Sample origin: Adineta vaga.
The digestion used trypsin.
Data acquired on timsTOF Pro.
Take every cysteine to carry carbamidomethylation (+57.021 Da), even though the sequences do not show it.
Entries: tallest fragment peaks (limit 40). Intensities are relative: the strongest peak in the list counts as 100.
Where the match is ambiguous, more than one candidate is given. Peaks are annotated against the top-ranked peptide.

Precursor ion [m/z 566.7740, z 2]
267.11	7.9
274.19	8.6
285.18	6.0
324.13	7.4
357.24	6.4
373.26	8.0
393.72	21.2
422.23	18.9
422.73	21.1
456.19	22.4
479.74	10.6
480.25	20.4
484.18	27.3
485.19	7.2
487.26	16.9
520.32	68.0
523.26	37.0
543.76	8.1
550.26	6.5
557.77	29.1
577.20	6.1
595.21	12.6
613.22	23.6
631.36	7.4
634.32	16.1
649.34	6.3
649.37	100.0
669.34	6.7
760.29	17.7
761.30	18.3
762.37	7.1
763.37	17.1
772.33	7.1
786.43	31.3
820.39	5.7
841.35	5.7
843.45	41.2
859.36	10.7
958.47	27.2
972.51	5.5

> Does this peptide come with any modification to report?
None to report.

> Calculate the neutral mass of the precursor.
1131.533 Da, found by subtracting 1.00728 from the m/z and multiplying the difference by 2.

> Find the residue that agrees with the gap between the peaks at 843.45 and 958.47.
Peak-to-peak difference 115.02; matches aspartate (D), residue mass 115.03.

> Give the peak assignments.
274.19 is y2 +VR, 373.26 is y3 +V, 520.32 is y4 +F, 649.37 is y5 +E, 786.43 is y6 +H, 393.72 is y6^2, 843.45 is y7 +G, 422.23 is y7^2, 958.47 is y8 +D, 479.74 is y8^2, 523.26 is y9^2 +S, 484.18 is b5, 613.22 is b6 +E, 760.29 is b7 +F, 859.36 is b8 +V, 631.36 is y5-H2O, 595.21 is b6-H2O, 841.35 is b8-H2O, 456.19 is a5, 557.77 is precursor-H2O^2, 267.11 is internal HE, 324.13 is internal GHE

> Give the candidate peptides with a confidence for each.
SSDGHEFVVR
Certainty: 0.99
Close rivals: none close

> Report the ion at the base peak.
m/z 649.37 = y5; the last 5 residues (EFVVR), charge 1+.